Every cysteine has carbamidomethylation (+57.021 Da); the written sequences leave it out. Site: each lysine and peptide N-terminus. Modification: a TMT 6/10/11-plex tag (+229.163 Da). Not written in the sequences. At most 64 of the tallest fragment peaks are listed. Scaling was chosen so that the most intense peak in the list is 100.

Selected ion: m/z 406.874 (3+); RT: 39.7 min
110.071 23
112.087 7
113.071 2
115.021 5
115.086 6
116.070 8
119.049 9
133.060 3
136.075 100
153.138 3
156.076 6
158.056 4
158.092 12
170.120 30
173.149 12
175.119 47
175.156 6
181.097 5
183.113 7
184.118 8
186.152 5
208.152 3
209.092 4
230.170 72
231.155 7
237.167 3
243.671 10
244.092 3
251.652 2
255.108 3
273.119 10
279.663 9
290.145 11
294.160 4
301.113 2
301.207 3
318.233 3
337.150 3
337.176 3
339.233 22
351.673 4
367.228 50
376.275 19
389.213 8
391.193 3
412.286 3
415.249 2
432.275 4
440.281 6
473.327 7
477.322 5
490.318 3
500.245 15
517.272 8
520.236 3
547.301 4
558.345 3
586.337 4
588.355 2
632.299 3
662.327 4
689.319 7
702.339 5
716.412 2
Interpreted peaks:
- y1, 175.12
- y2, 290.15
- y3, 389.21
- y4, 517.27
- y5, 632.30
- y6, 689.32
- b1, 367.23
- b1^2, 184.12
- b3^2, 294.16
- b4, 702.34
- b4^2, 351.67
- y1-NH3, 158.09
- y2-NH3, 273.12
- y4-NH3, 500.25
- a1, 339.23
- int DQ, 244.09
- int GDQ, 301.11
- H immonium, 110.07
- R-NH3 immonium, 112.09
- Y immonium, 136.08
- intact tag, 230.17
Potential peptides: {"HYGDQVDR": "99%"}
Molecular formula: C49[13C]4H80N15[15N]O17
Explained intensity: 64%
Bond coverage: 7 of 7
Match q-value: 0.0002
Order not shown by the fragments: none

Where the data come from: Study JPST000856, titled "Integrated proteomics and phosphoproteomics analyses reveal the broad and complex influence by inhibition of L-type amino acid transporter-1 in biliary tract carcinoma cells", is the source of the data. The specimen is from Homo sapiens. Sample details: strain: KKU-055; material: biliary tract cancer cells; extract: whole proteome. The digesting enzyme was trypsin. The measurements were made on Q Exactive.